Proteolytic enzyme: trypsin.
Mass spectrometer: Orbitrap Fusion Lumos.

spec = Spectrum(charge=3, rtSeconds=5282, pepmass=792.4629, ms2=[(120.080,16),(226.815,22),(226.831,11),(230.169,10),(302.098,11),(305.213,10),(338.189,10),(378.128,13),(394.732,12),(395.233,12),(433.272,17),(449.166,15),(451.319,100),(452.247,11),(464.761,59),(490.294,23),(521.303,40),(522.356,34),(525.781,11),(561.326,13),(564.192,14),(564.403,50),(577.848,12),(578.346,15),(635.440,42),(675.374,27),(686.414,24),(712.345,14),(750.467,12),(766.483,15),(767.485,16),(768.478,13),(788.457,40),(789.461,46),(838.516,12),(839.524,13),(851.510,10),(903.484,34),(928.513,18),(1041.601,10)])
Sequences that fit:
#1 [TMTpro]-GQPVNQILVEAATDIAK[TMTpro] (98%)
Modifications: a TMTpro tag on the N-terminus and a TMTpro tag on K17
Monoisotopic mass: 2374.3717 Da
Precursor error: -2.0 ppm
Measured neutral mass: 2374.367 Da
Termini: one end was not made by the enzyme
Matched peaks:
m/z 305.213: whole tag
m/z 451.319: y1
m/z 490.294: b2
m/z 522.356: y2
m/z 635.440: y3
m/z 686.414: b4
m/z 750.467: y4
m/z 851.510: y5
m/z 928.513: b6
m/z 1041.601: b7